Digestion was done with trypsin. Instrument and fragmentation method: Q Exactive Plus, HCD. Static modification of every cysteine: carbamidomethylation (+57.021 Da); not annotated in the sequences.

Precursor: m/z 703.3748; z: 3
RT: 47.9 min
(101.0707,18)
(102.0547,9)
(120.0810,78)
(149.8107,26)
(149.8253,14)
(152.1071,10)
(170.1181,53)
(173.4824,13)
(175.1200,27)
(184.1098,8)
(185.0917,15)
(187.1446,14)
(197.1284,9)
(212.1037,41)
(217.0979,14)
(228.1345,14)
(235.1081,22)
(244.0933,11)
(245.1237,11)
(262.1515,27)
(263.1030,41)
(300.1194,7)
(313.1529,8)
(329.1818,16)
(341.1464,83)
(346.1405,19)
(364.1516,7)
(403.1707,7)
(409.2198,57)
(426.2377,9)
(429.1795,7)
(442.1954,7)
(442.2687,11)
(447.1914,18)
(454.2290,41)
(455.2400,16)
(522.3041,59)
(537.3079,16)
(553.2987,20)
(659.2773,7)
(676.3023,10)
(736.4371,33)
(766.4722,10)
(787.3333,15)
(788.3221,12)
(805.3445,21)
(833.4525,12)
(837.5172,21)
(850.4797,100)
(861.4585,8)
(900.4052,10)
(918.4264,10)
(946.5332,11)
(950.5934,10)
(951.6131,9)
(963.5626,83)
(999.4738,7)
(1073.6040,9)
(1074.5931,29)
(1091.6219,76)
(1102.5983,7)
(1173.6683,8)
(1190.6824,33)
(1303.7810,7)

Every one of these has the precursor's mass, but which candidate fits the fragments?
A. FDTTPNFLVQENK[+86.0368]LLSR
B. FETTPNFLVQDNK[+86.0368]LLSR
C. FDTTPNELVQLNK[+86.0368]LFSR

Choice C, FDTTPNELVQLNK[+86.0368]LFSR. The number of matched b and y ions is 7 for A, 2 for B and 15 for C.

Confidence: 90%
Identified fragments: {"101.07": "imm(Q)", "102.05": "imm(E)", "120.08": "imm(F)", "175.12": "y1", "184.11": "int(PN-CO)", "212.10": "int(PN)", "228.13": "int(VQ)", "235.11": "a2", "244.09": "int(NE)", "245.12": "y2-NH3", "262.15": "y2", "263.10": "b2", "313.15": "int(TPN)", "329.18": "int(NK[+86.0368])", "341.15": "int(PNE)", "346.14": "b3-H2O", "364.15": "b3", "409.22": "y3", "442.20": "int(TPNE)", "442.27": "int(LNK[+86.0368])", "447.19": "b4-H2O", "454.23": "int(PNEL)", "522.30": "y4", "537.31": "y8-H2O++", "553.30": "int(PNELV)", "676.30": "b6", "736.44": "y5", "787.33": "b7-H2O", "805.34": "b7", "833.45": "y6-NH3", "850.48": "y6", "900.41": "b8-H2O", "918.43": "b8", "946.53": "y7-NH3", "963.56": "y7", "999.47": "b9-H2O", "1073.60": "y8-H2O", "1074.59": "y8-NH3", "1091.62": "y8", "1173.67": "y9-NH3", "1190.68": "y9", "1303.78": "y10"}